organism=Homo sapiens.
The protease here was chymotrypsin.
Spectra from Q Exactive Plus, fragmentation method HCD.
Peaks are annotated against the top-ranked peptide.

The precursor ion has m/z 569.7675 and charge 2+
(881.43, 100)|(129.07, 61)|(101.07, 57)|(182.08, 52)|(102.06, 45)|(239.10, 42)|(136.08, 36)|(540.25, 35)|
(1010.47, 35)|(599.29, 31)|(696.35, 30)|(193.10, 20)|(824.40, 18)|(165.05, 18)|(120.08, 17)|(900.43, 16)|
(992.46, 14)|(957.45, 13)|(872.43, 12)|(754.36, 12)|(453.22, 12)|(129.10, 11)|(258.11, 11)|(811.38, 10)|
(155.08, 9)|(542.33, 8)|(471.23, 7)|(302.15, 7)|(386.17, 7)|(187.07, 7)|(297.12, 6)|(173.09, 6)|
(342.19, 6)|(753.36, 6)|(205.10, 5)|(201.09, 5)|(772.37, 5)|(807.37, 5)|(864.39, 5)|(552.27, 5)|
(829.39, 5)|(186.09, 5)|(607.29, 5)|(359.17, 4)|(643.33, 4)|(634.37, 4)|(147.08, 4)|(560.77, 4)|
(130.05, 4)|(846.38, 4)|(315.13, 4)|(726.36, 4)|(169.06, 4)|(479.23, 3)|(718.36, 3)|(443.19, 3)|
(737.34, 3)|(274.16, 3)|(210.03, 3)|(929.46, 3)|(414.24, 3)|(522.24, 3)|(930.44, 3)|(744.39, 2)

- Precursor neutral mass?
  Result 1137.520 Da; calc: (m/z − 1.00728) × 2.

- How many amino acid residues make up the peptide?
  A total of 11 residues.

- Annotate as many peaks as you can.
  101.07 = a2+; 102.06 = imm E; 120.08 = imm F; 129.07 = b2+; 136.08 = imm Y; 155.08 = internal-PG; 169.06 = internal-EG-H2O; 173.09 = internal-AE-CO; 182.08 = y1+; 186.09 = internal-GQ; 187.07 = internal-EG; 201.09 = internal-AE; 205.10 = internal-GF; 239.10 = y2+; 258.11 = b3+; 297.12 = b4-H2O+; 302.15 = internal-PGF; 315.13 = b4+; 342.19 = internal-GQR; 359.17 = internal-PGFG; 386.17 = y3+; 443.19 = b5+; 471.23 = internal-EGQR; 479.23 = b10++; 540.25 = y5+; 560.77 = precursor-H2O++; 599.29 = b6+; 696.35 = b7+; 753.36 = b8+; 824.40 = y7+; 864.39 = y8-NH3+; 872.43 = a9+; 881.43 = y8+; 900.43 = b9+; 929.46 = a10+; 957.45 = b10+; 992.46 = y9-H2O+; 1010.47 = y9+

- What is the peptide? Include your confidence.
  GAEGQRPGFGY (confidence 0.99)

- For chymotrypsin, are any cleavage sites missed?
  Yes, 1; the enzyme did not cut after F9.